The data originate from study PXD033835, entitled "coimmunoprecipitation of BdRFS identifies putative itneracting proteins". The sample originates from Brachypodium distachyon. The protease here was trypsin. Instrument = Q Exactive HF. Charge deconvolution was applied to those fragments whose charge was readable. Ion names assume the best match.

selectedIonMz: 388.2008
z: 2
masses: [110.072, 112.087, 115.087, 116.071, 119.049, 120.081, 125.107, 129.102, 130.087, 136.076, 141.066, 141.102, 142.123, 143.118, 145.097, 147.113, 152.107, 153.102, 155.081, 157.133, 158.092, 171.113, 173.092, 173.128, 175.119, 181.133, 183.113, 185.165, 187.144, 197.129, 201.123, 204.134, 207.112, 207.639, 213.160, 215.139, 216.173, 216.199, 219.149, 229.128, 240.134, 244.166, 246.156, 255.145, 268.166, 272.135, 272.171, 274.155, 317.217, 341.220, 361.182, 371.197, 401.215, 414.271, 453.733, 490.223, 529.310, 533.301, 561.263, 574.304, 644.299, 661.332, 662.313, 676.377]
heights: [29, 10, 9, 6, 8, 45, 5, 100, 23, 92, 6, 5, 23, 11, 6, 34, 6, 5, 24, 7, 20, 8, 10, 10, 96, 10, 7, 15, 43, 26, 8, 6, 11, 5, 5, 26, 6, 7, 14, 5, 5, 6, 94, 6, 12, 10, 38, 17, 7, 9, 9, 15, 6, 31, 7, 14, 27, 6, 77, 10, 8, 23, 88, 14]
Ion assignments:
  112.087 imm R-NH3
  158.092 y1-NH3
  175.119 y1
  187.144 a2
  197.129 b2-H2O
  215.139 b2
  229.128 y2-NH3
  246.156 y2
  268.166 b3-H2O
  361.182 y3
  490.223 y4
  561.263 y5
  644.299 y6-H2O
  662.313 y6
Peptide candidates:
* ITAEDAR (very strong)
Modified residues: none
Chemical formula: C31H54N10O13
Calculated mass: 774.3872 Da
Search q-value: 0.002
Protein match: (S)-2-hydroxy-acid oxidase (LOC100842068, I1GMI4)
Precursor neutral mass: 774.387 Da
Cleavage: one end was not made by the enzyme
Residues whose order the peaks leave open: none